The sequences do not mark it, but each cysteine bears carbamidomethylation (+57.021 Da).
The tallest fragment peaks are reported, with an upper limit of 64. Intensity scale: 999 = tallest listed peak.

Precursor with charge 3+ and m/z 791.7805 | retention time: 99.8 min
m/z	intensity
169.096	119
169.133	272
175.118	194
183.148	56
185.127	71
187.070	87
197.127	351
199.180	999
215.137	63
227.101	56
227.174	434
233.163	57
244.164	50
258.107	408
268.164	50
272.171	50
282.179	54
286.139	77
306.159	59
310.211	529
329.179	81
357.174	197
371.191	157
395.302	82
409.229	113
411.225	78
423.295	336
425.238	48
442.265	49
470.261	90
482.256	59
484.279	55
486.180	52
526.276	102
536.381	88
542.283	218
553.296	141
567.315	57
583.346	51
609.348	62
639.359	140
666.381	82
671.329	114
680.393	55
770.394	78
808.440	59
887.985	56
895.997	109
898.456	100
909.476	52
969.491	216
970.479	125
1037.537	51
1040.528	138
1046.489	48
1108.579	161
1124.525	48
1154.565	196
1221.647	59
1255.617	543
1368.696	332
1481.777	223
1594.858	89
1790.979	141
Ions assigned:
175.118	y1 +R
306.159	y2 +M
542.283	y4 +HV
671.329	y5 +E
770.394	y6 +V
898.456	y7 +Q
969.491	y8 +A
1040.528	y9 +A
1154.565	y10 +N
1255.617	y11 +T
1368.696	y12 +I
1481.777	y13 +L
1594.858	y14 +L
1790.979	y16 +PV
895.997	y16++
227.174	b2 +II
484.279	b5 +AGE
583.346	b6 +V
680.393	b7 +P
199.180	a2
169.133	int VP-CO
185.127	int IA
187.070	int GE
197.127	int VP
215.137	int IT
258.107	int AGE
286.139	int GEV
310.211	int PVL
329.179	int ITN
357.174	int QVE
371.191	int IAGE
423.295	int PVLL
425.238	int EVPV
442.265	int LITN
536.381	int PVLLI
ID: IIAGEVPVLLITNAAQVEHVMR
Estimated confidence: secure
Modified residues: none; Calculated mass: 2372.3250 Da; Precursor error: -2.2 ppm; Backbone bonds with an ion: 17 of 21; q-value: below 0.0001; Protein: Putative Uroporphyrinogen III synthase HemD (NITMOv2_4528, A0A0K2GJX4); Taxon: Nitrospira moscoviensis; Neutral mass: 2372.320 Da

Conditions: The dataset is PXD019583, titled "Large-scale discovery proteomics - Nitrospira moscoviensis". Species: Nitrospira moscoviensis. Protease: trypsin. Mass spectrometer used: Q Exactive.